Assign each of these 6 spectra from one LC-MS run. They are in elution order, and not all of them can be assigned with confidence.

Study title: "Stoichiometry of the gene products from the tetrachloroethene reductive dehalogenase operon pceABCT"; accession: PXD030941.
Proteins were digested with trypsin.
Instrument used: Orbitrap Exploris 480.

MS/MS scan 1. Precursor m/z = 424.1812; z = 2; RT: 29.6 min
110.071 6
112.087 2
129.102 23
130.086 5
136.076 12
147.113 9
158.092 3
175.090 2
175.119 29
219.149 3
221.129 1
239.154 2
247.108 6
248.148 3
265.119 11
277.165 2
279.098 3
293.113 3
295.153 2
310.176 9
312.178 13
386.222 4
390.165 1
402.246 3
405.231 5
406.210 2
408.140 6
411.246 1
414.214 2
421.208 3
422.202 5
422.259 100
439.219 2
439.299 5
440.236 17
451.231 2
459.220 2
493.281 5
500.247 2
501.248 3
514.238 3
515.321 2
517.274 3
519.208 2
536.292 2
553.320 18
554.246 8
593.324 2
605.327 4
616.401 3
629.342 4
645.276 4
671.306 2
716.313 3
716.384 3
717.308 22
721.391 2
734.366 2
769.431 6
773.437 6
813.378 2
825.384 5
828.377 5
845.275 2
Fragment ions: y1 +R 175.12, y2 +H 312.18, y4 +SD 514.24, y5 +M 645.28, y6 +A 716.31, y1-NH3 158.09, y2-NH3 295.15, a2 175.09, immonium H 110.07, immonium R-NH3 112.09
Proposed peptide: MAMSDHR [0.80]

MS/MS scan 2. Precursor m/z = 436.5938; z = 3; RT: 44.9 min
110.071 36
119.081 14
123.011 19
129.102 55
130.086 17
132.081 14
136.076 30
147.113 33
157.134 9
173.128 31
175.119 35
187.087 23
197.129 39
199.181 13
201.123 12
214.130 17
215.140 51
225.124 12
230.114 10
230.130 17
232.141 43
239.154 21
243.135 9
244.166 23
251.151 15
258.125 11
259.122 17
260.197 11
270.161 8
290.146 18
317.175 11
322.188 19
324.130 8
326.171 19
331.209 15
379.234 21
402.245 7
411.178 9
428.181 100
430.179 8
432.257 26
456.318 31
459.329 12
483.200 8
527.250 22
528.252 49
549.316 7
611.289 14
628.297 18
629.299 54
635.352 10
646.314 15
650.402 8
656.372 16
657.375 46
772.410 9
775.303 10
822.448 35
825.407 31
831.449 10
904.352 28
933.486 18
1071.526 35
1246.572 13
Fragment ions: y1 +K 147.11, y4 +ALK 459.33, b2 +LH 251.15, y1-H2O 129.10, y1-NH3 130.09, b8-H2O 831.45, immonium H 110.07
Proposed peptide: LHTPESALALKK [0.40]

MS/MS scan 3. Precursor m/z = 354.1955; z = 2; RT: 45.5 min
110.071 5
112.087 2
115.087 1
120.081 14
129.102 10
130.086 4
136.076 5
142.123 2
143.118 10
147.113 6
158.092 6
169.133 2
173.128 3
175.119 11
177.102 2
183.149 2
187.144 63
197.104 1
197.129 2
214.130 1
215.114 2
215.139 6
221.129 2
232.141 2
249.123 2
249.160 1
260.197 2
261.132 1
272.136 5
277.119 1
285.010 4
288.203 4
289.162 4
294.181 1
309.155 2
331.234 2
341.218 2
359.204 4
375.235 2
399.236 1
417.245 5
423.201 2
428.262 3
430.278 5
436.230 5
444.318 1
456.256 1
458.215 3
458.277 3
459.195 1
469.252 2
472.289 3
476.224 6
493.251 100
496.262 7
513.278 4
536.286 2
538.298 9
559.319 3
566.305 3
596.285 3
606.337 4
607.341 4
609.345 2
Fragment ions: y1 +R 175.12, y2 +G 232.14, y3 +G 289.16, y4 +F 436.23, y5 +G 493.25, y6 +I 606.34, b2 +TI 215.14, y1-NH3 158.09, y2-H2O 214.13, y2-NH3 215.11, y3-NH3 272.14, y5-NH3 476.22, b2-H2O 197.13, a2 187.14, immonium R-NH3 112.09, immonium F 120.08
Proposed peptide: TIGFGGR [0.95]

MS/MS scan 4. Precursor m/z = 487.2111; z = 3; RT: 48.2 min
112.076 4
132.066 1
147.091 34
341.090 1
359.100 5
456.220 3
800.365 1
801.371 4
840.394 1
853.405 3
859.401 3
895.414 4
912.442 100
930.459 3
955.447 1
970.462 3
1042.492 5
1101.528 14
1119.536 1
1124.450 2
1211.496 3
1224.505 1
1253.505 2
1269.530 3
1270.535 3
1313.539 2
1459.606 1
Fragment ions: none made
Proposed peptide: unknown

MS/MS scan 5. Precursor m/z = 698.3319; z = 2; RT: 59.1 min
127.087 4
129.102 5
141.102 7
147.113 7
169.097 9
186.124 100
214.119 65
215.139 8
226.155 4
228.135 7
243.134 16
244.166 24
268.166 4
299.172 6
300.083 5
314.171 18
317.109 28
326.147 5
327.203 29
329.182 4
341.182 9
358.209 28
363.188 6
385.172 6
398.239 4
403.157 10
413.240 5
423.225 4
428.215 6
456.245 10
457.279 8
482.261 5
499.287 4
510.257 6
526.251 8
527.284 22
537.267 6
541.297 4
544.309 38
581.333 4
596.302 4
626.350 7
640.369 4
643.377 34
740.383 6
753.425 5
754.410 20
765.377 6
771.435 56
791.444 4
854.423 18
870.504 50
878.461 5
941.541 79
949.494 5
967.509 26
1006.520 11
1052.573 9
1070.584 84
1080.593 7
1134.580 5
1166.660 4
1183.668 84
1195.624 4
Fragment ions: none made
Proposed peptide: unassigned
Seems to contain ions of: NVLEAVQVSVNPK, charge 2, m/z 698.89; its peaks: y1 147.11, b2 214.12, y2 244.17, b3 327.20, y3 358.21, b4 456.25, y4 457.28, b5 527.28, y5 544.31, b6 626.35, y6 643.38, b7 754.41, y7 771.44, y8 870.50, y9 941.54, y10 1070.58, y11 1183.67

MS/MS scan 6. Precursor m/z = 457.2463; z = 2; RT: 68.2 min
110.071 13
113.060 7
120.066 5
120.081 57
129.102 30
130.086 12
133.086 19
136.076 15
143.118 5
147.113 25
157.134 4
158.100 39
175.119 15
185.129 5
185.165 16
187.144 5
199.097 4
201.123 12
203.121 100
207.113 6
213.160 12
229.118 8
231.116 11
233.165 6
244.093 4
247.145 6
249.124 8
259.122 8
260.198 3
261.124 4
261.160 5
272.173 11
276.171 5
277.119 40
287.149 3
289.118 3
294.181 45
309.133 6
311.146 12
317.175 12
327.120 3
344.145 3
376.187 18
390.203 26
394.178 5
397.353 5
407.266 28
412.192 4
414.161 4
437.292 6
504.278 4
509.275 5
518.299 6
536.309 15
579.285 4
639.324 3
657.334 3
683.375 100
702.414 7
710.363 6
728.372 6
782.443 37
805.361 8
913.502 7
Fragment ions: y1 +K 147.11, y2 +F 294.18, y3 +L 407.27, y4 +E 536.31, y5 +F 683.38, y6 +V 782.44, b2 +MV 231.12, y1-H2O 129.10, y1-NH3 130.09, y2-H2O 276.17, y4-H2O 518.30, a2 203.12, int. LF-CO 233.17, int. VF 247.15, int. FE-CO 249.12, int. LF 261.16, int. FE 277.12, int. VFE 376.19, int. FEL 390.20, immonium F 120.08
Proposed peptide: MVFELFK [0.95]